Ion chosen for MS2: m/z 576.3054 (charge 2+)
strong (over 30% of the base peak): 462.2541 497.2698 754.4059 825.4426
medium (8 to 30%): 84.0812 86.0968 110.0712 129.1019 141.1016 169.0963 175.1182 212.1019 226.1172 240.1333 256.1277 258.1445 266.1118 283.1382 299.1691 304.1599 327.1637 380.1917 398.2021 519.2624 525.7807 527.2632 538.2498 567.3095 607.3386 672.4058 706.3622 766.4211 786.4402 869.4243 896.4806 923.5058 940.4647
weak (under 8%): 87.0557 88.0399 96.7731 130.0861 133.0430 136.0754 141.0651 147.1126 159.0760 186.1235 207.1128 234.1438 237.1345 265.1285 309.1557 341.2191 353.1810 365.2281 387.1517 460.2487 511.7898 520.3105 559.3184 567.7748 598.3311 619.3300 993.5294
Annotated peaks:
y1	147.1126
y2	234.1438
y4	520.3105
y5	607.3386
y6	754.4059
y7	825.4426
y8	896.4806
y9	993.5294
y9(2+)	497.2698
y10(2+)	525.7807
b2	159.0760
b3	256.1277
b4	327.1637
b5	398.2021
y1-H2O	129.1019
y1-NH3	130.0861
b2-H2O	141.0651
b4-H2O	309.1557
b5-H2O	380.1917
b6-H2O	527.2632
a4	299.1691
int(PA-CO)	141.1016
int(PA)	169.0963
int(GPA)	226.1172
int(PAA)	240.1333
immonium K-NH3	84.0812
Peptide: TGPAAFSTK[Carbamidomethyl]SK
Confidence: likely
Neutral mass: 1150.596 Da

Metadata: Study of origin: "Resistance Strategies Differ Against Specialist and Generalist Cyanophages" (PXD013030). Sample details: organism: Synechococcus; treatment: cyanophage infection. For digestion, trypsin was used. MS2 spectra: HCD, acquired on Q Exactive.